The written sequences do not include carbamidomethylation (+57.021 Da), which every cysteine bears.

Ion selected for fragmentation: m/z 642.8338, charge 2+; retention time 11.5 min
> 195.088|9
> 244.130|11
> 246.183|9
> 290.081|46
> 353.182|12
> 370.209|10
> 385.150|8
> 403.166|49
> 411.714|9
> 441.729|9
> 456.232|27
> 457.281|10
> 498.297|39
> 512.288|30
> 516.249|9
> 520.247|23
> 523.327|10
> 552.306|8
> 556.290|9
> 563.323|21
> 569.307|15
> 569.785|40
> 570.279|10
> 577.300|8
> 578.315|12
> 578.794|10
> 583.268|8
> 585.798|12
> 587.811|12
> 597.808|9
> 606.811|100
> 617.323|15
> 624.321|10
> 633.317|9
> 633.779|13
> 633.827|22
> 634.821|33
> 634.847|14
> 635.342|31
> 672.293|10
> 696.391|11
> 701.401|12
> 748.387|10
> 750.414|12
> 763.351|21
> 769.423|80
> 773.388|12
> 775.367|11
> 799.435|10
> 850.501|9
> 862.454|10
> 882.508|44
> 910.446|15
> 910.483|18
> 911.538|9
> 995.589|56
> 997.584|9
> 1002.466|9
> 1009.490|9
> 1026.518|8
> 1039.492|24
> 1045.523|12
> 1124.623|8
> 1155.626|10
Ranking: {"CELIKEHEVK": "99%"}
Molecular formula: C55H93N15O18S | Theoretical neutral mass: 1283.6544 Da | Precursor mass error: -1.0 ppm | Matched intensity: 44% | Bond coverage: 8 of 9 | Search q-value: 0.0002 | Neutral mass: 1283.653 Da | Order taken from the database: K5-E6
Fragment ions: 246.18 is y2, 512.29 is y4, 769.42 is y6, 882.51 is y7, 995.59 is y8, 498.30 is y8^2+, 1124.62 is y9, 290.08 is b2, 403.17 is b3, 516.25 is b4, 773.39 is b6, 910.45 is b7, 1039.49 is b8, 520.25 is b8^2+, 569.79 is b9^2+, 385.15 is b3-H2O, 633.83 is precursor-H2O^2+

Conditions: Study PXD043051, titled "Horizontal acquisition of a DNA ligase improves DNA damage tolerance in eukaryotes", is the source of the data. The material is from Adineta vaga. Cleaved with trypsin. MS used: timsTOF Pro.